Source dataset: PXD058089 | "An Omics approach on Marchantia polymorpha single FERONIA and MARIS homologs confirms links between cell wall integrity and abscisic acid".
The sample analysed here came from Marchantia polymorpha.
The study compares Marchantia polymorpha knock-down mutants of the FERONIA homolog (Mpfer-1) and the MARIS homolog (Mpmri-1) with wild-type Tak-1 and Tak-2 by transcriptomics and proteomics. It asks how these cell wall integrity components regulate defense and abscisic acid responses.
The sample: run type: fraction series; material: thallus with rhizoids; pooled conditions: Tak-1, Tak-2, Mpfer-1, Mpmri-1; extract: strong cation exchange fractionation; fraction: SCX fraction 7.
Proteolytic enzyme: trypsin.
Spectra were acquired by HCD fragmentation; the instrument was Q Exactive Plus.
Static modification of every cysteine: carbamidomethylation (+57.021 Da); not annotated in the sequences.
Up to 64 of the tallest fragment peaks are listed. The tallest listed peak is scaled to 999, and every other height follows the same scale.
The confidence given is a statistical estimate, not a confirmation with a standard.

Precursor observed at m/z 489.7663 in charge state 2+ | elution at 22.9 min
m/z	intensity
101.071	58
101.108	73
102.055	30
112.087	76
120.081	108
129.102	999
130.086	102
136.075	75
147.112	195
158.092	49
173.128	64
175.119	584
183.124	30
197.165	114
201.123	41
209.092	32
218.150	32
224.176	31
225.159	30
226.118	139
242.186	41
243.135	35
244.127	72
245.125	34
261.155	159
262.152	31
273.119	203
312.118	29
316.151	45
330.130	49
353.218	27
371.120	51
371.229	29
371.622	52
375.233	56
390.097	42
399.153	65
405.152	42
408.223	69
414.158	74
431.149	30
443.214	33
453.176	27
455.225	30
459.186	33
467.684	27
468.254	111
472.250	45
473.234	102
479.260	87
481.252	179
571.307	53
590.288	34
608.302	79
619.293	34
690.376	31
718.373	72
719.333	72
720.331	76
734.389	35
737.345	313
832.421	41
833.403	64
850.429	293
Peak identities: 147.11 y1, 261.16 y2, 408.22 y3, 479.26 y4, 608.30 y5, 737.35 y6, 850.43 y7, 242.19 b2, 371.23 b3, 571.31 b5, 718.37 b6, 832.42 b7, 129.10 y1-H2O, 130.09 y1-NH3, 244.13 y2-NH3, 590.29 y5-H2O, 719.33 y6-H2O, 833.40 y7-NH3, 224.18 b2-H2O, 225.16 b2-NH3, 353.22 b3-H2O, 101.11 a1, 690.38 a6, 481.25 precursor-NH3++, 312.12 internal EEA-H2O, 330.13 internal EEA, 443.21 internal LEEA, 102.06 imm(E), 120.08 imm(F)
Candidates:
* KLEEAFNK, 99%
Theoretical neutral mass: 977.5182 Da; Mass error: -0.2 ppm; Matched intensity: 57%; Cleavages seen: 7 of 7; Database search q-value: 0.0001; Observed mass: 977.518 Da; Stretches of unproven order: none